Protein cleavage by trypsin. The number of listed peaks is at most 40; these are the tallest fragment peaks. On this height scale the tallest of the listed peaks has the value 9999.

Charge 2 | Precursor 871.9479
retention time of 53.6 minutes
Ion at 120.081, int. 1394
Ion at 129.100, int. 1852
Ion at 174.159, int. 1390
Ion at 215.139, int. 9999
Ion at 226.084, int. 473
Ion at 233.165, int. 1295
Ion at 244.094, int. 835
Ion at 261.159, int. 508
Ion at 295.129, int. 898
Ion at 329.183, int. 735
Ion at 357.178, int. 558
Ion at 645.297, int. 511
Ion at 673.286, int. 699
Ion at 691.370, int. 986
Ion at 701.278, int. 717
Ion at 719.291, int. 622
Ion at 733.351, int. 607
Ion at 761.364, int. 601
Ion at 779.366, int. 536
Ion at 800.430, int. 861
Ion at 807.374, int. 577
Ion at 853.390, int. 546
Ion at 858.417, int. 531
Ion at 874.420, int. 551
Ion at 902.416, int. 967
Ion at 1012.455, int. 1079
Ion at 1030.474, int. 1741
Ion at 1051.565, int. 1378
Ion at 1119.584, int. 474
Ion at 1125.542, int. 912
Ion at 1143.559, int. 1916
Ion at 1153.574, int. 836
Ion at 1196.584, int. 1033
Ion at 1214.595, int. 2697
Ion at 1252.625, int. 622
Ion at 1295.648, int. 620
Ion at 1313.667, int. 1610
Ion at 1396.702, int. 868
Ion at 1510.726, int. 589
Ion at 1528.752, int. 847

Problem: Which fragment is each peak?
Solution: 215.14: y2, 1214.60: b10, 1143.56: b9, 1030.47: b8, 1313.67: b11, 120.08: immonium F, 233.17: internal LF-CO, 1012.46: b8-H2O, 1196.58: b10-H2O, 902.42: b7, 1125.54: b9-H2O, 1396.70: b12-H2O, 1528.75: b13, 244.09: b2, 329.18: y3, 1295.65: b11-H2O, 357.18: b3, 874.42: a7, 261.16: internal LF, 226.08: b2-H2O

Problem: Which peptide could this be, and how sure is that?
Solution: ENLFFNHQLAVTNPV (99%)

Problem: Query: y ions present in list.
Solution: y2 and y3.